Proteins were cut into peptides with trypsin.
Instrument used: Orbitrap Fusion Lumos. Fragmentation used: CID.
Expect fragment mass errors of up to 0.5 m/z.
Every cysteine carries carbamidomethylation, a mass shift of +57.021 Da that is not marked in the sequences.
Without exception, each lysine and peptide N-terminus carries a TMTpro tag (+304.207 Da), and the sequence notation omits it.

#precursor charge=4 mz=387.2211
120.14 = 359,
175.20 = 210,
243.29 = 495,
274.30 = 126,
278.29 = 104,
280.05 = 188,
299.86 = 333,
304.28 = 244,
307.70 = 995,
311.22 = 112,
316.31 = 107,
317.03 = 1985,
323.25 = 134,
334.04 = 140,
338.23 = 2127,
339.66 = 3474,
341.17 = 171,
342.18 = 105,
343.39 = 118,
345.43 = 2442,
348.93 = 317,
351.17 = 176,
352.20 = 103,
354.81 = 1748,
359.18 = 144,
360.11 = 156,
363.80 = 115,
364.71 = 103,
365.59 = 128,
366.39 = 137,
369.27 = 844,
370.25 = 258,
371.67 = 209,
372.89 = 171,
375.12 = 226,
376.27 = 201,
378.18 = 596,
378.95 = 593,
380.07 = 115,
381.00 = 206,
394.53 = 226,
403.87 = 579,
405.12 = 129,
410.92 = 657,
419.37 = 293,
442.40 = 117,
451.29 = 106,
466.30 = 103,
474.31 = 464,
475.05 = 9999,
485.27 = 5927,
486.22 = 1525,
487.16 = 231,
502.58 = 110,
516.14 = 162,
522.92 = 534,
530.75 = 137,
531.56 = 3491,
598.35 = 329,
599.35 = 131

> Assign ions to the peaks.
y1 +R at 175.20; y2 +Y at 338.23; y3 +F at 485.27; y4 +L at 598.35; y4^2+ at 299.86; y8^3+ at 369.27; b4^2+ at 410.92; b5^2+ +Q at 475.05; b5^3+ at 317.03; b6^2+ +L at 531.56; b6^3+ or y5-H2O^2+ at 354.81; Imm-F at 120.14; y3 13C at 486.22; y4 13C at 599.35

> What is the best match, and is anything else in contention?
HHLQQLFYR (almost certain, 98%)

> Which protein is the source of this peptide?
Zinc transporter ZIP6 (Slc39a6, Q4V887), residues 56 to 64.

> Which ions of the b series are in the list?
b4, b5 and b6.

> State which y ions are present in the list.
y1, y2, y3, y4 and y8.